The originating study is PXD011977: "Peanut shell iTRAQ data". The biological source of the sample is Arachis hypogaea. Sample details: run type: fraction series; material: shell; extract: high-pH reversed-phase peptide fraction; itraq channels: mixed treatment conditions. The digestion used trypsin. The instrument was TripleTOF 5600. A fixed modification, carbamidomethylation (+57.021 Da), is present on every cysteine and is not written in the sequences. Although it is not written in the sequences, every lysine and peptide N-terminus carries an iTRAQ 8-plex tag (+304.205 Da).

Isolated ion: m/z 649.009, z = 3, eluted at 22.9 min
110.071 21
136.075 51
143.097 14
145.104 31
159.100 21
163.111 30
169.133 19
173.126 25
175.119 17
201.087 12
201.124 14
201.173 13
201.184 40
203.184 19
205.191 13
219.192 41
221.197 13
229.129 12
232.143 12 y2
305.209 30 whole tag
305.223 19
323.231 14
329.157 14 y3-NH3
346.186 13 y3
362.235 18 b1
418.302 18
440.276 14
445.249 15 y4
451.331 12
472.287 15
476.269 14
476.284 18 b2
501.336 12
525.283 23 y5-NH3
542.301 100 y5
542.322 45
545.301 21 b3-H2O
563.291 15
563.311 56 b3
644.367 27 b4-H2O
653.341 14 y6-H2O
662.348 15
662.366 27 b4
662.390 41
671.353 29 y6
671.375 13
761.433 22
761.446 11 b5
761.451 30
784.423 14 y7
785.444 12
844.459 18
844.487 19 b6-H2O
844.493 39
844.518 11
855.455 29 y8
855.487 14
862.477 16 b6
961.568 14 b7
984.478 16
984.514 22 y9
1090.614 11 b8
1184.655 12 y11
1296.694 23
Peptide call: GNSVVTVEALEPVNRG [0.99]
Mods: only the fixed ones; Chemical formula: C76[13C]7H141N24[15N]O28; Theoretical neutral mass: 1944.0583 Da; Backbone bonds with an ion: 14 of 15; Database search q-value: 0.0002; Neutral mass: 1944.005 Da